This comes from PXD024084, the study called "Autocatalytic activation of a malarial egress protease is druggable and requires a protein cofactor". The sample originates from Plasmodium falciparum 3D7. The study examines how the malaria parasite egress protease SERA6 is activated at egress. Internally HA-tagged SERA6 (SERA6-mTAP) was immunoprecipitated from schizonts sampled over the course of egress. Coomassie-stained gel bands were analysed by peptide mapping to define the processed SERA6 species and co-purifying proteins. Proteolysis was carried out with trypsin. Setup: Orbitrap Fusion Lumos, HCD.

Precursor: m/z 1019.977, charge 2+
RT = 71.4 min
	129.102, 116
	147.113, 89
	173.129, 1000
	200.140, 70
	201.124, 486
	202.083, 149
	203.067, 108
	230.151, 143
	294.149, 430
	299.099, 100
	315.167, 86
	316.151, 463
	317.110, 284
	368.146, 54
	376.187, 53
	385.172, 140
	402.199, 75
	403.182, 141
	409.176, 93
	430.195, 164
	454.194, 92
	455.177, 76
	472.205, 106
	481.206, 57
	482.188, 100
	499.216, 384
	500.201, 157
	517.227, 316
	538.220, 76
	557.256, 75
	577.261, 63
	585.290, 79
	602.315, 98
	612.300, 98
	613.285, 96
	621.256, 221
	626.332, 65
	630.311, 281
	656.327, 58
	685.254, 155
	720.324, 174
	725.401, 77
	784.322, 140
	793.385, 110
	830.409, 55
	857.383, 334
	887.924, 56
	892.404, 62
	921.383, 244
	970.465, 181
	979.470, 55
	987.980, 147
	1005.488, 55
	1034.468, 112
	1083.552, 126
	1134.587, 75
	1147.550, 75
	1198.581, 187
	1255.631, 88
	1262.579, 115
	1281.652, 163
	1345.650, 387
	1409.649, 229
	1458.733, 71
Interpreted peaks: 147.113 -> y1, 294.149 -> y2, 409.176 -> y3, 538.220 -> y4, 685.254 -> y5, 784.322 -> y6, 921.383 -> y7, 1034.468 -> y8, 1147.550 -> y9, 1262.579 -> y10, 1409.649 -> y11, 201.124 -> b2, 316.151 -> b3, 403.182 -> b4, 517.227 -> b5, 630.311 -> b6, 892.404 -> b8, 1005.488 -> b9, 1255.631 -> b11, 129.102 -> y1-H2O, 230.151 -> y2-CH4SO, 621.256 -> y5-CH4SO, 720.324 -> y6-CH4SO, 857.383 -> y7-CH4SO, 970.465 -> y8-CH4SO, 1083.552 -> y9-CH4SO, 1198.581 -> y10-CH4SO, 1345.650 -> y11-CH4SO, 1458.733 -> y12-CH4SO, 385.172 -> b4-H2O, 499.216 -> b5-H2O, 500.201 -> b5-NH3, 612.300 -> b6-H2O, 613.285 -> b6-NH3, 173.129 -> a2, 602.315 -> a6, 987.980 -> p-CH4SO 2+, 202.083 -> internal SN, 203.067 -> internal DS, 299.099 -> internal DSN-H2O, 315.167 -> internal SNI, 317.110 -> internal DSN, 376.187 -> internal IFD, 430.195 -> internal IDSN
Proposed peptide: SIDSNIFDLLHVM(ox)EDM(ox)K (confident, 99%)
Chemical formula: C87H139N21O31S2
Matched intensity: 85%
Bonds covered: 15 of 16
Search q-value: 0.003
Protein match: Merozoite surface protein MSA180 (PF3D7_1014100, Q8IJQ4)
Location: 534-550
Organism: Plasmodium falciparum
Precursor neutral mass: 2037.939 Da